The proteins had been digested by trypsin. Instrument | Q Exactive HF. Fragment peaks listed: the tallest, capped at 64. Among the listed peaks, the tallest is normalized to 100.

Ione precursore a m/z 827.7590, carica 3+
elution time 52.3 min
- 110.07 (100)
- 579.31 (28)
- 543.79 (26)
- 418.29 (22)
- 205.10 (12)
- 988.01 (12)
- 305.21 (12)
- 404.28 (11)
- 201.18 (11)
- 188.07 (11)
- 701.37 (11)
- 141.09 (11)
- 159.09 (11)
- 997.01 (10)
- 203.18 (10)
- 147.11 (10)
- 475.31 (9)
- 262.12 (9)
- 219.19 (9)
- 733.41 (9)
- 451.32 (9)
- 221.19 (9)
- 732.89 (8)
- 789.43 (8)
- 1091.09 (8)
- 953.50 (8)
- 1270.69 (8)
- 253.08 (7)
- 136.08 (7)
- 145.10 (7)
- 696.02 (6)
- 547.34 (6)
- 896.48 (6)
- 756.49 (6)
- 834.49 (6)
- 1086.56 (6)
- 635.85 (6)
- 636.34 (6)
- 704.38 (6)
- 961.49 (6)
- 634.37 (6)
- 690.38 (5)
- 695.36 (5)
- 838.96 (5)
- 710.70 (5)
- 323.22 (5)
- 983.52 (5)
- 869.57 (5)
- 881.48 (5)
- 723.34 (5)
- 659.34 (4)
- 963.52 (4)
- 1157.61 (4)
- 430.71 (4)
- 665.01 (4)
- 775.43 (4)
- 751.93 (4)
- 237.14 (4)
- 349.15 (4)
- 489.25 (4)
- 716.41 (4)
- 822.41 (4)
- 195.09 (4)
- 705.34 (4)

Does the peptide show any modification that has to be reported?
Yes, the peptide is modified: an iTRAQ 8-plex tag on the N-terminus.

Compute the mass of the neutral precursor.
2480.255 Da, from (m/z − 1.00728) × 3.

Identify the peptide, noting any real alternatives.
(itraq8)-ISEVTHDAIHGLVDNSHVSF
Confidence: 0.98

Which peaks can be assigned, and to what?
489.25 y4
418.29 b1
634.37 b3
834.49 b5
1086.56 b7
543.79 b7 2+
1157.61 b8
579.31 b8 2+
1270.69 b9
635.85 b9 2+
704.38 b10 2+
732.89 b11 2+
789.43 b12 2+
838.96 b13 2+
896.48 b14 2+
953.50 b15 2+
997.01 b16 2+
988.01 b16-H2O 2+
195.09 int. HG
237.14 int. HV
110.07 imm H

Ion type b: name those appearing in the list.
b1, b3, b5, b7, b8, b9, b10, b11, b12, b13, b14, b15 and b16.

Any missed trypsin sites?
The peptide contains none.

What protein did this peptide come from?
Putative leucine-rich glioma-inactivated protein 1-like (C7M84_006289, A0A3R7MFS1), residues 55 to 74.

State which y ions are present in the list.
y4.